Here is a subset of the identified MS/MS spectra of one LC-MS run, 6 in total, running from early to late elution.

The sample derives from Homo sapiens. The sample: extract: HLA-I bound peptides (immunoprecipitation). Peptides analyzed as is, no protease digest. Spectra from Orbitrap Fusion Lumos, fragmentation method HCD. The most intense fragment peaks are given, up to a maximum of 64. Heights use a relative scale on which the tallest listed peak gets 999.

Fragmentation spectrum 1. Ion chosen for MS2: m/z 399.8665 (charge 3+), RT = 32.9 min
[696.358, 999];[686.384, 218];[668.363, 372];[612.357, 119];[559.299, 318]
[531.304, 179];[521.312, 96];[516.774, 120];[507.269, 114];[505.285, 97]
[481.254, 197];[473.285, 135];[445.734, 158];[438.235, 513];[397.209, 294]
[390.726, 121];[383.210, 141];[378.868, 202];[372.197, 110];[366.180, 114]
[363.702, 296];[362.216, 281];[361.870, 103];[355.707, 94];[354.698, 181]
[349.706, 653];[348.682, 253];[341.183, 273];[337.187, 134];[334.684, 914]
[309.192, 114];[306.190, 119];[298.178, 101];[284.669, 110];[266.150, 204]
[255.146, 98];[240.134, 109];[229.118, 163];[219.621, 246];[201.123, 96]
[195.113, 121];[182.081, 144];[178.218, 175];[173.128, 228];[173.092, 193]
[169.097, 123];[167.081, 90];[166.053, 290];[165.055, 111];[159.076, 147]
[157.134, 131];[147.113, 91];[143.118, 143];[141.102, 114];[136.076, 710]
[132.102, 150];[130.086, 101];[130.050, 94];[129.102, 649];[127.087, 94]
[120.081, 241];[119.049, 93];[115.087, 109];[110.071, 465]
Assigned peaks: 166.05 -> y1 +M(+15.99); 169.10 -> b2 +AP; 559.30 -> b5 +RSF; 696.36 -> b6 +H; 348.68 -> b6 2+; 397.21 -> b7 2+ +P; 445.73 -> b8 2+ +P; 481.25 -> b9 2+ +A; 516.77 -> b10 2+ +A; 173.09 -> y2-CH4SO; 341.18 -> y4-CH4SO; 438.24 -> y5-CH4SO; 141.10 -> a2; 531.30 -> a5; 668.36 -> a6; 240.13 -> int. PAA; 266.15 -> int. PPA; 337.19 -> int. PPAA; 110.07 -> Imm-H; 120.08 -> Imm-F
Shortlist:
  APRSFHPPAAM(+15.99) (near certain)
PTMs: oxidation on M11 | Theoretical neutral mass: 1196.5761 Da | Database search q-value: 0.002 | Precursor neutral mass: 1196.578 Da

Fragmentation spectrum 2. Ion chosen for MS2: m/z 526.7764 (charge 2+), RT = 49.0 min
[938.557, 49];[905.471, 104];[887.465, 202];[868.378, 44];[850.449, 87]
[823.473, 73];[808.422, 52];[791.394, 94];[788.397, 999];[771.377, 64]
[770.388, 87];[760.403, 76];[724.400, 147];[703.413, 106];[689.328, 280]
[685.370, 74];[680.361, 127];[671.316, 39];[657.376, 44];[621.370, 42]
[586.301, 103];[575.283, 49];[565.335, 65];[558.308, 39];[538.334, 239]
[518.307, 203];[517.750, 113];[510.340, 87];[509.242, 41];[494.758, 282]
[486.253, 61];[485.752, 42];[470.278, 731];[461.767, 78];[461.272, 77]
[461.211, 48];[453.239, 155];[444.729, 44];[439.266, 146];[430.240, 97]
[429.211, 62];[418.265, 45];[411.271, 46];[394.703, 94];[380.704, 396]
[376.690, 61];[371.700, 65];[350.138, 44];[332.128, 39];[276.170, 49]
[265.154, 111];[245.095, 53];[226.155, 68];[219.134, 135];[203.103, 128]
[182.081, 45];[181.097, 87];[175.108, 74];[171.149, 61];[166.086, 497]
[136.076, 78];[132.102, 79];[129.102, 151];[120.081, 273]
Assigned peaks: 166.09 -> y1 +F; 265.15 -> y2 +V; 703.41 -> y6; 850.45 -> y7 +M(+15.99); 203.10 -> b2 +TT; 350.14 -> b3 +M(+15.99); 575.28 -> b5 +PK; 689.33 -> b6 +N; 788.40 -> b7 +V; 394.70 -> b7 2+; 887.47 -> b8 +V; 332.13 -> b3-H2O; 671.32 -> b6-H2O; 724.40 -> b7-CH4SO; 770.39 -> b7-H2O; 771.38 -> b7-NH3; 823.47 -> b8-CH4SO; 175.11 -> a2; 760.40 -> a7; 439.27 -> int. PKNV; 538.33 -> int. PKNVV; 120.08 -> Imm-F
Shortlist:
  TTM(+15.99)PKNVVF (near certain)
PTMs: oxidation on M3 | Theoretical neutral mass: 1051.5372 Da | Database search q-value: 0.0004 | Precursor neutral mass: 1051.538 Da

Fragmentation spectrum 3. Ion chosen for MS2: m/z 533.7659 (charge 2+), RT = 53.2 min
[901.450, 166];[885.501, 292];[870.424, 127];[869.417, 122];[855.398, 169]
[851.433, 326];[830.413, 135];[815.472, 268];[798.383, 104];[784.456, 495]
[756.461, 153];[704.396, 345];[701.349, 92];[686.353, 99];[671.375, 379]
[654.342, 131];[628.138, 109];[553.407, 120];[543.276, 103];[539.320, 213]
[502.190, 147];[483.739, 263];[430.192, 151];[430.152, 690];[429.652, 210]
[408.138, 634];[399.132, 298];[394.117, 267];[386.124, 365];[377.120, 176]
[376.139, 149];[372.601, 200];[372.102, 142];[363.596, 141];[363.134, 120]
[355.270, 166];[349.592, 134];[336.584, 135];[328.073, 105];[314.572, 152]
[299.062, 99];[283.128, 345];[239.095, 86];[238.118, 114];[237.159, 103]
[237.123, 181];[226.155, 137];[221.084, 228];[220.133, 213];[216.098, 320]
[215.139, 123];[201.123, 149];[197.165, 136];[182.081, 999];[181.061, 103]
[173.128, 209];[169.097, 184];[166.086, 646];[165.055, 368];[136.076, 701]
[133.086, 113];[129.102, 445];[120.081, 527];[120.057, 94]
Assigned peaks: 166.09 -> y1 +F; 237.12 -> y2 +A; 704.40 -> y6; 851.43 -> y7 +M(+15.99); 216.10 -> b2 +SQ; 363.13 -> b3 +M(+15.99); 830.41 -> b7; 901.45 -> b8 +A; 120.08 -> Imm-F
Shortlist:
  SQM(+15.99)PKLEAF (very likely)
PTMs: oxidation on M3 | Theoretical neutral mass: 1065.5165 Da | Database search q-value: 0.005 | Precursor neutral mass: 1065.517 Da

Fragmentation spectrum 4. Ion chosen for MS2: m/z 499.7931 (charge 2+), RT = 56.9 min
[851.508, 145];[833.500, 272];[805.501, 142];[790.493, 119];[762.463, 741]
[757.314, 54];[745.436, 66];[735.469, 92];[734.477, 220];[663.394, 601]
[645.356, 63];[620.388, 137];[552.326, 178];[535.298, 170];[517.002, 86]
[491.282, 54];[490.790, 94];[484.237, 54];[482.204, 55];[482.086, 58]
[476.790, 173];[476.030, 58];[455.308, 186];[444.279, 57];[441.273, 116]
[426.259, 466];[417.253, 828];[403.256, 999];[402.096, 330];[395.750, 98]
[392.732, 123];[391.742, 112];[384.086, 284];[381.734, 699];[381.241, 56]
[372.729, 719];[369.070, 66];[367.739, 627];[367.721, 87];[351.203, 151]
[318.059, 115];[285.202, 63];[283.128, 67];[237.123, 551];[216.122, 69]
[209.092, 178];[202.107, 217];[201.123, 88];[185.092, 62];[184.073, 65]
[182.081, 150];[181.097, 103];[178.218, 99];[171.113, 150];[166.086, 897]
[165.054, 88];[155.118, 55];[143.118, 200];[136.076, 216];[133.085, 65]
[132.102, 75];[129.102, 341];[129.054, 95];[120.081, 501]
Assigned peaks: 166.09 -> y1 +F; 237.12 -> y2 +A; 620.39 -> y5 +RKV; 790.49 -> y7 +GI; 395.75 -> y7 2+; 444.28 -> y8 2+ +P; 209.09 -> b2 +(-17.03)-QP; 535.30 -> b5 +GIR; 663.39 -> b6 +K; 762.46 -> b7 +V; 381.73 -> b7 2+; 833.50 -> b8 +A; 417.25 -> b8 2+; 745.44 -> b7-NH3; 372.73 -> b7-H2O 2+; 181.10 -> a2; 805.50 -> a8; 490.79 -> prec-H2O 2+; 491.28 -> prec-NH3 2+; 143.12 -> int. GI-CO; 171.11 -> int. GI; 285.20 -> int. RK; 455.31 -> int. GIRK; 120.08 -> Imm-F
Shortlist:
  (-17.03)-QPGIRKVAF (near certain)
PTMs: cyclisation to pyroglutamate on the N-terminus | Theoretical neutral mass: 997.5709 Da | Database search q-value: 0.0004 | Precursor neutral mass: 997.572 Da

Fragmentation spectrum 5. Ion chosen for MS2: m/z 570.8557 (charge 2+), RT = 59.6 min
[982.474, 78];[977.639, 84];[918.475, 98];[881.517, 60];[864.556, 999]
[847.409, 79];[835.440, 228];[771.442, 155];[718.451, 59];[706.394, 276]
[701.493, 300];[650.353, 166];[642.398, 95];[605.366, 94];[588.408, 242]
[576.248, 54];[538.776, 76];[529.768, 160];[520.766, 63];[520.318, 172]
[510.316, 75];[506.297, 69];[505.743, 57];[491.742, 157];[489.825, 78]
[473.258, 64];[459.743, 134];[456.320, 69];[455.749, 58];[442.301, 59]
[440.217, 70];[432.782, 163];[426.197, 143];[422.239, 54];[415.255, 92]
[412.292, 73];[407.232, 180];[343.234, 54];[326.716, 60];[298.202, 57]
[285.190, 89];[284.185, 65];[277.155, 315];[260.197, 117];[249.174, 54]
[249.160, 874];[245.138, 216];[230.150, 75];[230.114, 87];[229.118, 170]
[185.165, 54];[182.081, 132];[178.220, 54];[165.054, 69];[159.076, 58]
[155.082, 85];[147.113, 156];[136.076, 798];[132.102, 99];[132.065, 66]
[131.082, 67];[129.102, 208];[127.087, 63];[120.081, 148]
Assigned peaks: 147.11 -> y1 +K; 260.20 -> y2 +L; 588.41 -> y5 +TKV; 701.49 -> y6 +I; 864.56 -> y7 +Y; 432.78 -> y7 2+; 977.64 -> y8 +L; 277.16 -> b2 +YL; 440.22 -> b3 +Y; 881.52 -> b7; 129.10 -> y1-H2O; 249.16 -> a2; 230.15 -> int. TK; 343.23 -> int. ITK; 442.30 -> int. ITKV; 506.30 -> int. YITK; 136.08 -> Imm-Y
Shortlist:
  YLYITKVLK (near certain)
PTMs: none | Theoretical neutral mass: 1139.6954 Da | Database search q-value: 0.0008 | Precursor neutral mass: 1139.697 Da

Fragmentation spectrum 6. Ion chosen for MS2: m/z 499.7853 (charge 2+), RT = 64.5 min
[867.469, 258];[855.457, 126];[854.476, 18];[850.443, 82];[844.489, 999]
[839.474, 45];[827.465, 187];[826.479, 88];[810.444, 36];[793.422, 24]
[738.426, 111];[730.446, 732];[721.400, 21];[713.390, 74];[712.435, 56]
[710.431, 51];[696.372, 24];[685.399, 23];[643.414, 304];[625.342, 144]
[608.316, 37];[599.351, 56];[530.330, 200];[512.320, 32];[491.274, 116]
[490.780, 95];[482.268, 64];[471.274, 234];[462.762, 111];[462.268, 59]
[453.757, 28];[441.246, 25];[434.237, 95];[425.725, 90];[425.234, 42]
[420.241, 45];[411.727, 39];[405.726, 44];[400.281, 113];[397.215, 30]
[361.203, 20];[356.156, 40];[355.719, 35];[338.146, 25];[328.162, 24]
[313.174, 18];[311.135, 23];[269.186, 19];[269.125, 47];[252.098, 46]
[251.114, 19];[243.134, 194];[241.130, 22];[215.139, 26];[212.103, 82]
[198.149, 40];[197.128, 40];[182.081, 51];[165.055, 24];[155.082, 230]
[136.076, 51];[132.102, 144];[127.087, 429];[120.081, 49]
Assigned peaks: 132.10 -> y1 +I; 530.33 -> y4 +RLE; 643.41 -> y5 +L; 730.45 -> y6 +S; 844.49 -> y7 +N; 471.27 -> y8 2+ +P; 155.08 -> b2 +GP; 269.13 -> b3 +N; 356.16 -> b4 +S; 625.34 -> b6 +LR; 313.17 -> b6 2+; 738.43 -> b7 +L; 867.47 -> b8 +E; 434.24 -> b8 2+; 243.13 -> y2-H2O; 512.32 -> y4-H2O; 712.44 -> y6-H2O; 826.48 -> y7-H2O; 827.47 -> y7-NH3; 462.27 -> y8-H2O 2+; 462.76 -> y8-NH3 2+; 251.11 -> b3-H2O; 252.10 -> b3-NH3; 338.15 -> b4-H2O; 608.32 -> b6-NH3; 721.40 -> b7-NH3; 361.20 -> b7-NH3 2+; 850.44 -> b8-NH3; 425.23 -> b8-H2O 2+; 425.73 -> b8-NH3 2+; 127.09 -> a2; 241.13 -> a3; 328.16 -> a4; 710.43 -> a7; 839.47 -> a8; 490.78 -> prec-H2O 2+; 491.27 -> prec-NH3 2+; 212.10 -> int. PN
Shortlist:
  GPNSLRLEI (near certain)
PTMs: none | Theoretical neutral mass: 997.5556 Da | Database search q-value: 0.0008 | Precursor neutral mass: 997.556 Da